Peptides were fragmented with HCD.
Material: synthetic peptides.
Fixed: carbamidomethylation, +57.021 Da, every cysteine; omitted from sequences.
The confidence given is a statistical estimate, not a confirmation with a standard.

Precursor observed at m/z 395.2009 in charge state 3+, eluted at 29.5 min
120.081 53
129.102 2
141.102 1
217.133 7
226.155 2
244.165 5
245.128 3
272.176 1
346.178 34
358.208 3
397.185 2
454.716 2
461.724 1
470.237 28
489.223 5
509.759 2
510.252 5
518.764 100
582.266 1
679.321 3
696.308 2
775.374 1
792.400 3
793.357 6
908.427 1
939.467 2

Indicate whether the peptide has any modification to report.
No modification to report.

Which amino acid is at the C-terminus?
That is lysine (K).

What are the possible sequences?
FPFYRDNPK
Probability correct: 0.99

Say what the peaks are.
y2: 244.17
y3: 358.21
y6: 792.40
y7: 939.47
y7++: 470.24
y8++: 518.76
y8+++: 346.18
b2: 245.13
y1-H2O: 129.10
y2-H2O: 226.16
y6-NH3: 775.37
y7-NH3++: 461.72
y8-H2O++: 509.76
y8-NH3++: 510.25
a2: 217.13
internal FYRD: 582.27
internal PFYRD: 679.32
internal PFYRDN: 793.36
immonium F: 120.08